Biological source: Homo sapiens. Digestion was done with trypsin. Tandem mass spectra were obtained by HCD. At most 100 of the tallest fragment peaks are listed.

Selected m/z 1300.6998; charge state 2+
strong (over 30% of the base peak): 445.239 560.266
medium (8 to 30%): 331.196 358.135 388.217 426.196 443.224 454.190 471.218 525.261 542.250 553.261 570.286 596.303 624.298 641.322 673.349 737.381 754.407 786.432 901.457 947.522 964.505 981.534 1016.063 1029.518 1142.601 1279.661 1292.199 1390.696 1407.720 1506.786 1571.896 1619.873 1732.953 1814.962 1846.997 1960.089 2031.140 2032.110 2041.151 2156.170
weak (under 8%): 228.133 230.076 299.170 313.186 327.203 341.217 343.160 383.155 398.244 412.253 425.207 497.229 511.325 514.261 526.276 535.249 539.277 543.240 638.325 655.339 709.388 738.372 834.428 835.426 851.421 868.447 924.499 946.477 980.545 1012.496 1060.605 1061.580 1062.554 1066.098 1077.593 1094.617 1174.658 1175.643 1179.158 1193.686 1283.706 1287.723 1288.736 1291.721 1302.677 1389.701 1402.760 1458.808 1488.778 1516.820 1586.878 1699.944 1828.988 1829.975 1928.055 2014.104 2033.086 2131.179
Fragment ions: y3 +PSK at 331.196, y4 +G at 388.217, y5 +G at 445.239, y6 +N[Deamidated] at 560.266, y7 +L at 673.349, y8 +I at 786.432, y9 +D at 901.457, y10 +Q at 1029.518, y11 +I at 1142.601, y12 +H at 1279.661, y13 +Q at 1407.720, y14 +V at 1506.786, y15 +I at 1619.873, y16 +L at 1732.953, y17 +N at 1846.997, y18 +I at 1960.089, y18^2+ at 980.545, y19^2+ +A at 1016.063, y22^2+ +NLV at 1179.158, b4 at 358.135, b5 +L at 471.218, b6 +V at 570.286, b7 +A at 641.322, b8 +I at 754.407, b9 +N at 868.447, b10 +L at 981.534, b11 +I at 1094.617, b12 +V at 1193.686, b14 +QH at 1458.808, b15 +I at 1571.896, b16 +Q at 1699.944, b17 +D at 1814.962, b18 +I at 1928.055, b19 +L at 2041.151, b20 +N[Deamidated] at 2156.170, y3-H2O at 313.186, y6-H2O at 542.250, y6-NH3 at 543.240, y7-H2O at 655.339, y10-NH3 at 1012.496, y13-H2O at 1389.701, y13-NH3 at 1390.696, y14-H2O at 1488.778, y17-H2O at 1828.988, y17-NH3 at 1829.975, y19-NH3 at 2014.104, b5-NH3 at 454.190, b6-NH3 at 553.261, b7-NH3 at 624.298, b8-NH3 at 737.381, b9-NH3 at 851.421, b10-NH3 at 964.505, b11-NH3 at 1077.593, a5 at 443.224, parent-NH3^2+ at 1292.199, NL internal at 228.133, DN internal at 230.076, AIN internal at 299.170, NLV internal at 327.203, INL internal at 341.217, DNL internal at 343.160, AINL internal at 412.253
Top hit: GADNLVAINLIVQHIQDILN[Deamidated]GGPSK
Estimated confidence: 0.99
Lower-ranked matches: none found
Modified residues: deamidation on N20; Formula: C114H190N32O37; Calculated mass: 2599.3970 Da; Protein: Uridine-cytidine kinase 2 (UCK2, Q9BZX2); Protein's organism: Homo sapiens; Precursor neutral mass: 2599.385 Da; Order taken from the database: G1-D3, P23-K25